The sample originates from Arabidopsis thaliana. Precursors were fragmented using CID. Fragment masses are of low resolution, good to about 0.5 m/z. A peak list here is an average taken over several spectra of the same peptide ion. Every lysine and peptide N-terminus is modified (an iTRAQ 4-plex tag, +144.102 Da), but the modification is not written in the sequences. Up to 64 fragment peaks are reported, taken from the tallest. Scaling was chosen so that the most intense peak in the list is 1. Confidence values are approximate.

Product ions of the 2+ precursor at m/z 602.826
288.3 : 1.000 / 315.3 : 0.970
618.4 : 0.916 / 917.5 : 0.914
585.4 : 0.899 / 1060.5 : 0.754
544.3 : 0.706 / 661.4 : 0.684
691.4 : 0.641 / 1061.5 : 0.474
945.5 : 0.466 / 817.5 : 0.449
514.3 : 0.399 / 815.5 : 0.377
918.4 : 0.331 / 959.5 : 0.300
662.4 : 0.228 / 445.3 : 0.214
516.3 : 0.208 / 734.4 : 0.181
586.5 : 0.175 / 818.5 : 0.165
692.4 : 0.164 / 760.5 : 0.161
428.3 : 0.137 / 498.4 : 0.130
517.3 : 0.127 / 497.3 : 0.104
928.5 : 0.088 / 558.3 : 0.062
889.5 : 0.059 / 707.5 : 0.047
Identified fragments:
  288.3 y(2)+
  428.3 b(3)-NH3+
  445.3 b(3)+
  497.3 y(4)-NH3+
  514.3 y(4)+
  516.3 a(4)+
  544.3 b(4)+
  661.4 y(5)+
  662.4 y(5)+ isotope
  691.4 b(5)+
  692.4 b(5)+ isotope
  760.5 y(6)+
  817.5 y(7)+
  818.5 y(7)+ isotope
  889.5 a(7)+
  917.5 b(7)+
  918.4 b(7)+ isotope
  928.5 y(8)-NH3+
  945.5 y(8)+
Leading candidate: DQGVFPEIR [very high, 99%]
Modified residues: only the fixed ones | Formula: C51[13C]3H85N14[15N]O16 | Share of listed intensity explained: 57% | From protein: Large ribosomal subunit protein uL5c (RPL5, O04603) | Taxon: Arabidopsis thaliana | Residues the ladder does not order: P6-E7, I8-R9